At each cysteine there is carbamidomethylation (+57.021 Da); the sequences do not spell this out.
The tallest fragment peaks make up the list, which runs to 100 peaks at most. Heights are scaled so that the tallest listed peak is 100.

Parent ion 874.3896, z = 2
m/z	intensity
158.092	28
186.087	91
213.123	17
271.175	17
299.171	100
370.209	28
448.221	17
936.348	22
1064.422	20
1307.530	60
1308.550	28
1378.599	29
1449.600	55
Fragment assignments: 448.221 is y4; 936.348 is y8; 1307.530 is y12; 1378.599 is y13; 1449.600 is y14; 186.087 is b2; 299.171 is b3; 370.209 is b4; 158.092 is a2; 271.175 is a3
Interpretation: NALAAGADKDEEDSEGR (high)
PTMs: none
Chemical formula: C68H110N22O32
Share of listed intensity explained: 87%
Backbone bonds with an ion: 6 of 16
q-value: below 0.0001
Precursor neutral mass: 1746.765 Da
Stretches of unproven order: N1-A2, G6-K9, D10-D13, S14-R17

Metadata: The sample under study is from Glycine max. Recorded for this sample: material: leaf; setting: growth chamber, vermiculite; time: 28 days after planting. Digestion: trypsin. MS/MS acquired on Q Exactive HF.